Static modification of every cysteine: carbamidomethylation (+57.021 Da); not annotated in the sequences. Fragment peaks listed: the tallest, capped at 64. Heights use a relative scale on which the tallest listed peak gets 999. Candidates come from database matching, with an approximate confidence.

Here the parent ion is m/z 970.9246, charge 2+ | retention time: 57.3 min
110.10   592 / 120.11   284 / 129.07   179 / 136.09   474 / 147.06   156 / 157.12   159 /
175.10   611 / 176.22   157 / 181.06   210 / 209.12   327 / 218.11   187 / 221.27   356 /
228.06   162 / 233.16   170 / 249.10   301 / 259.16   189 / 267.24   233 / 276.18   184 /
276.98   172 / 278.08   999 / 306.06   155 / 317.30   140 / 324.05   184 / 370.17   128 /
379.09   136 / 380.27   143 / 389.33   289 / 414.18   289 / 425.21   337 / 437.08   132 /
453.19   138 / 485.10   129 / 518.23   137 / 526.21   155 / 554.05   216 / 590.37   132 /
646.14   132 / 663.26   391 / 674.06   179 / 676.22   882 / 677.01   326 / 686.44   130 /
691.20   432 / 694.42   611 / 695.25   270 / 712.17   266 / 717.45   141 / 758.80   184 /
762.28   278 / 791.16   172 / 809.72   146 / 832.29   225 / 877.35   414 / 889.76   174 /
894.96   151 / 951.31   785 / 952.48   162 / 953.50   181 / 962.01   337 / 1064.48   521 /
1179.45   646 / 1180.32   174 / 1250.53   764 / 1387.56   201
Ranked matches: {"YNFEHADICDSAEITR": "99%"}
Chemical formula: C82H121N23O30S
Precursor mass error: -1.2 ppm
Cleavages seen: 12 of 15
Precursor neutral mass: 1939.835 Da
Ions assigned: 278.08 [b2], 676.22 [y6], 951.31 [y8], 1250.53 [y11], 1179.45 [y10], 175.10 [y1], 694.42 [y12^2+], 110.10 [immonium H], 1064.48 [y9], 691.20 [b5], 877.35 [b7], 663.26 [a5], 962.01 [precursor-H2O^2+], 425.21 [b3], 389.33 [y3], 120.11 [immonium F], 762.28 [b6], 832.29 [y14^2+], 554.05 [b4], 1387.56 [y12], 259.16 [y2-NH3], 758.80 [y13^2+], 276.18 [y2], 1180.32 [y10 isotope], 952.48 [y8 isotope], 157.12 [y1-H2O], 526.21 [a4], 518.23 [y4], 590.37 [y10^2+]

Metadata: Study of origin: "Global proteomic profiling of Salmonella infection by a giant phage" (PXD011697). Source organism: Salmonella phage SPN3US. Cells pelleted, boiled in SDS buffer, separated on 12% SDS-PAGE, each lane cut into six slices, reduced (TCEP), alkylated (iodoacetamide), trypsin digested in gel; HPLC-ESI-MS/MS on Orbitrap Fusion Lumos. Recorded for this sample: material: cells; medium: M9CA medium with glucose. Protein cleavage by trypsin. Mass spectrometer used: Orbitrap Fusion Lumos. The fragment scans are low resolution (about ±0.5 m/z).